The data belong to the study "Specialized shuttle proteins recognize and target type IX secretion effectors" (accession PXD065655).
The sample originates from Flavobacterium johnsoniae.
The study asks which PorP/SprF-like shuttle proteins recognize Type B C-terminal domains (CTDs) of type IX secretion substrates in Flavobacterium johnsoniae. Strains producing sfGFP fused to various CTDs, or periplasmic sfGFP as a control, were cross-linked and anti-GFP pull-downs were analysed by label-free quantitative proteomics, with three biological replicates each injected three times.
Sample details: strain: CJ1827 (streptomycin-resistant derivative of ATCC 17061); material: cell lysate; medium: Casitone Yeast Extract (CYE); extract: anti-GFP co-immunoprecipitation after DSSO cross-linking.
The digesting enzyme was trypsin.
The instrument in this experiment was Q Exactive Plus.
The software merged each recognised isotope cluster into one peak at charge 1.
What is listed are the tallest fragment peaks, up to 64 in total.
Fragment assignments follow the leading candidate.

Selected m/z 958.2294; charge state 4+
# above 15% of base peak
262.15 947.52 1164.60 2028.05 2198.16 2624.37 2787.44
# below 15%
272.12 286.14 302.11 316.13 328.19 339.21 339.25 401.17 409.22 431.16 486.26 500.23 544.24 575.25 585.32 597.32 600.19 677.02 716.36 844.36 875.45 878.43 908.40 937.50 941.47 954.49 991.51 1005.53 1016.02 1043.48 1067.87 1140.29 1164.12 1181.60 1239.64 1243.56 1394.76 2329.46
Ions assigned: 947.52 -> y8; 937.50 -> y16 2+; 2028.05 -> y18; 2198.16 -> y20; 1164.12 -> y21 2+; 2624.37 -> y24; 875.45 -> y24 3+; 2787.44 -> y25; 272.12 -> b3; 500.23 -> b5; 1005.53 -> y18-H2O 2+; 286.14 -> int(DGL); 302.11 -> int(DW); 316.13 -> int(WE); 431.16 -> int(DWE); 544.24 -> int(LDWE)
Best match: VDGLDLDWEYPSIEGLPGHLYQAADKPNFTELVK
Assignment confidence: 90%
Monoisotopic mass: 3828.8887 Da
Share of listed intensity explained: 65%
Bonds covered: 9 of 33
Source protein: chitinase (SAMN05444388_102313, A0A1M5IZ07)
Location: 128-161
Observed mass: 3828.888 Da
Stretches of unproven order: V1-G3, L4-D5, L6-E9, P11-I13, G15-L16, P17-G18, H19-K26, P27-K34